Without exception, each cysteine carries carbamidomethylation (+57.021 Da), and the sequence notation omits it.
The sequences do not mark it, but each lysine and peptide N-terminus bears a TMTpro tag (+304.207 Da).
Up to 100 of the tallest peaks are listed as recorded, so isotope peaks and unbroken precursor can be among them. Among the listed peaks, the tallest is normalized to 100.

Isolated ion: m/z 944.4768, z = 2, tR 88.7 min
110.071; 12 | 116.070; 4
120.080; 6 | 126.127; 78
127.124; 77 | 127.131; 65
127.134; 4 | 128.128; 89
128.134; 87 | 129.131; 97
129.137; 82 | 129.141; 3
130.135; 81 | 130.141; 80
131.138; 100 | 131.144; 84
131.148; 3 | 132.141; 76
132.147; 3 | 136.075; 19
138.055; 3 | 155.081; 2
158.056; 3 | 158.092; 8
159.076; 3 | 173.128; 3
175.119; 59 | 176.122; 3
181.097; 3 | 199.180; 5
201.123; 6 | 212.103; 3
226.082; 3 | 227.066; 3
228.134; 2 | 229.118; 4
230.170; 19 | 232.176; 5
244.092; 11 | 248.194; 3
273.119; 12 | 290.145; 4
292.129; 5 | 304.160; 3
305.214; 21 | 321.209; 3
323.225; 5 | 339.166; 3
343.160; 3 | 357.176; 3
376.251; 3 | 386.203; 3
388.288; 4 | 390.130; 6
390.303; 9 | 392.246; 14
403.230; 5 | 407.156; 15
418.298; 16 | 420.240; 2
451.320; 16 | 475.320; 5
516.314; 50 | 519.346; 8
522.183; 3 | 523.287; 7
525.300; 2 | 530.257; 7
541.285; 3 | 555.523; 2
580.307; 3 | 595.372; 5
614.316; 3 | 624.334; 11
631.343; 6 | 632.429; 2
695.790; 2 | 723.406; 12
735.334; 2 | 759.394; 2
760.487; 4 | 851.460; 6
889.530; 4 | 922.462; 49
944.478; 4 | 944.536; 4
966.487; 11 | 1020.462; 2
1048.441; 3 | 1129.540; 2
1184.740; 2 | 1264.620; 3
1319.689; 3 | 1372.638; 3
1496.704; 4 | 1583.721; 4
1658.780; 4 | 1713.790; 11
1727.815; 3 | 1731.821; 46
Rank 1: SMTVQDYQDLIDR
Est. probability: 99%
Other candidates: none
Mods: only the fixed ones; Chemical formula: C74[13C]7H131N19[15N]2O28S; Monoisotopic mass: 1886.9369 Da; Mass error: +1.2 ppm; Explained intensity: 83%; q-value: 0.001; Measured neutral mass: 1886.939 Da; Peptide ends: one end was not made by the enzyme
Explained peaks: [(126.127, "tag reporter"), (127.124, "tag reporter"), (127.131, "tag reporter"), (127.134, "tag reporter"), (128.128, "tag reporter"), (128.134, "tag reporter"), (129.131, "tag reporter"), (129.137, "tag reporter"), (129.141, "tag reporter"), (130.135, "tag reporter"), (130.141, "tag reporter"), (131.138, "tag reporter"), (131.144, "tag reporter"), (131.148, "tag reporter"), (132.141, "tag reporter"), (132.147, "tag reporter"), (136.075, "Y immonium"), (158.092, "y1-NH3"), (173.128, "int. TV-CO"), (175.119, "y1"), (176.122, "y1 iso1"), (201.123, "int. TV"), (228.134, "int. VQ"), (229.118, "int. DL"), (244.092, "int. QD"), (273.119, "y2-NH3"), (290.145, "y2"), (292.129, "int. YQ"), (305.214, "intact tag"), (343.160, "int. VQD"), (357.176, "int. QDL"), (386.203, "y3-NH3"), (392.246, "b1"), (403.230, "y3"), (407.156, "int. QDY"), (516.314, "y4"), (522.183, "int. DYQD"), (523.287, "b2"), (614.316, "y5-NH3"), (624.334, "b3"), (631.343, "y5"), (723.406, "b4"), (759.394, "y6"), (851.460, "b5"), (922.462, "y7"), (944.478, "precursor(2+)"), (966.487, "b6"), (1020.462, "y8-NH3"), (1264.620, "y10"), (1372.638, "b9"), (1496.704, "y12")]

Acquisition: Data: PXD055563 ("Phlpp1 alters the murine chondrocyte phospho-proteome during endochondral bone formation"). The sample comes from Mus musculus. Recorded for this sample: material: chondrocytes; extract: total protein (unenriched); fraction: 08. The proteins underwent trypsin digestion. Mass spectrometer: Orbitrap Fusion Lumos.